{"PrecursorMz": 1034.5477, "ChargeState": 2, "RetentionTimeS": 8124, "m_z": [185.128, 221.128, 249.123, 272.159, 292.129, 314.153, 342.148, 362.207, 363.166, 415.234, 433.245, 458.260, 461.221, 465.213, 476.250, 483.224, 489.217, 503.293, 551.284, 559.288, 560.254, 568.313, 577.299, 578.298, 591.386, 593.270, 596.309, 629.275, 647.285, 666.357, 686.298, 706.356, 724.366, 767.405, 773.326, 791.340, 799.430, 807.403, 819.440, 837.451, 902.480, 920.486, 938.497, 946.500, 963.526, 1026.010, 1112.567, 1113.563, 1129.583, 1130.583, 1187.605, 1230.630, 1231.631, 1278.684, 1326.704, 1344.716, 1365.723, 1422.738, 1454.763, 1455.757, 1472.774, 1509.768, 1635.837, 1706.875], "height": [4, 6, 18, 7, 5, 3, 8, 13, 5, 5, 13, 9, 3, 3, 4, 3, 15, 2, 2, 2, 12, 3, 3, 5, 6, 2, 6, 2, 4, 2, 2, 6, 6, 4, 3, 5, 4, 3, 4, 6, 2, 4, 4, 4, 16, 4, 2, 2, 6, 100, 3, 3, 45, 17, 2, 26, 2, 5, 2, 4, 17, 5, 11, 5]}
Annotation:
- 185.128: y1
- 221.128: a2
- 249.123: b2
- 272.159: y2
- 292.129: YQ internal
- 362.207: b3
- 363.166: AYQ internal
- 415.234: b4-H2O
- 433.245: b4
- 458.260: y4
- 476.250: IAYQ internal
- 568.313: a5
- 578.298: b5-H2O
- 596.309: b5
- 706.356: b6-H2O
- 724.366: b6
- 799.430: y7
- 819.440: b7-H2O
- 837.451: b7
- 920.486: b8-H2O
- 938.497: b8
- 946.500: y8
- 1112.567: y10-H2O
- 1113.563: y10-NH3
- 1130.583: y10
- 1231.631: y11
- 1326.704: y12-H2O
- 1344.716: y12
- 1454.763: y13-H2O
- 1455.757: y13-NH3
- 1472.774: y13
- 1635.837: y14
- 1706.875: y15
Sequences that fit:
- TFIAYQLTPSFNNISVSR[Label:13C(6)15N(4)], 99%
Modified residues: a heavy SILAC label on R18 | Formula: C88[13C]6H144N20[15N]4O28 | Precursor mass error: +7.0 ppm | Backbone bonds with an ion: 12 of 17 | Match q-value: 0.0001 | Protein match: Sorting nexin (SH3PX1, Q9NCC3) | Protein positions: 237-254 | Protein's organism: Drosophila melanogaster | Measured neutral mass: 2067.081 Da | Residues the ladder does not order: T1-F2, P9-S10, N12-I14, S15-V16

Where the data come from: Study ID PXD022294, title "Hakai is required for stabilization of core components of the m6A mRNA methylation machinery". Organism(s): Drosophila melanogaster. Conditions of this sample: strain: S2R+; material: cells; silac mix: Hakai knockdown (heavy) vs lacZ control knockdown (light), forward. The protein sample was treated with trypsin for digestion. The mass spectrometer used was Q Exactive Plus, with HCD as the fragmentation method.